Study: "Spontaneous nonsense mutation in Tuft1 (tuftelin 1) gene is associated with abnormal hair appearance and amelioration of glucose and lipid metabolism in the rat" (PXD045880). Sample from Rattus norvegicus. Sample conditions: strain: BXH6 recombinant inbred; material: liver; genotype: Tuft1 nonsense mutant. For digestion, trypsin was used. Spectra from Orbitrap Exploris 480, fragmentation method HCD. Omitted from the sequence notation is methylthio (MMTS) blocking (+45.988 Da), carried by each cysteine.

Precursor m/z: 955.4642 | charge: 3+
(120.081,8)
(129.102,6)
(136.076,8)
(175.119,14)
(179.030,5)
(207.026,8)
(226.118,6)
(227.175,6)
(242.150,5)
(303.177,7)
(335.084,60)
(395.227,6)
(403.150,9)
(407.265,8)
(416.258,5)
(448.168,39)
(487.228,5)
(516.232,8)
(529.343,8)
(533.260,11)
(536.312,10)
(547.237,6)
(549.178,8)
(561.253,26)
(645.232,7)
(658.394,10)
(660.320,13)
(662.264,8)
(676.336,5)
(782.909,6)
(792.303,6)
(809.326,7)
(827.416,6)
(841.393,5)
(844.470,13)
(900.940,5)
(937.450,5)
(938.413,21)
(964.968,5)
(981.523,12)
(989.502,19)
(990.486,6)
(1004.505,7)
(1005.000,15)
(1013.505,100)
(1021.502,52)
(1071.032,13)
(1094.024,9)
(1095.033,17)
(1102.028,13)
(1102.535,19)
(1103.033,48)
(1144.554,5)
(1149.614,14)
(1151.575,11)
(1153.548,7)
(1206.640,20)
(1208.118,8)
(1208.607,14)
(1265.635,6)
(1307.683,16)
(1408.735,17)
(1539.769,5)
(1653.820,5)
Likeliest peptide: GCQLLVYP[Oxidation]GAFNMTTGPAHWELLQR (95%)
PTMs: oxidation on P8
Formula: C128H194N34O35S3
Theoretical neutral mass: 2863.3608 Da
Precursor mass error: +3.5 ppm
Intensity explained: 55%
Cleavages seen: 21 of 24
Protein's organism: Rattus norvegicus
Measured neutral mass: 2863.371 Da
What each peak is:
- imm(F), 120.081
- imm(Y), 136.076
- y1, 175.119
- a2, 179.030
- b2, 207.026
- internal-GPA, 226.118
- internal-LL, 227.175
- internal-QL, 242.150
- y2, 303.177
- b3, 335.084
- y3, 416.258
- b4, 448.168
- y4, 529.343
- a5, 533.260
- b5, 561.253
- y5, 658.394
- b6, 660.320
- y14²⁺, 827.416
- y6, 844.470
- y15²⁺, 900.940
- y17²⁺, 964.968
- y7, 981.523
- y18²⁺, 1021.502
- y19-H2O²⁺, 1094.024
- y19²⁺, 1103.033
- y9, 1149.614
- y10, 1206.640
- y22²⁺, 1265.635
- y11, 1307.683
- y12, 1408.735
- y13, 1539.769
- y14, 1653.820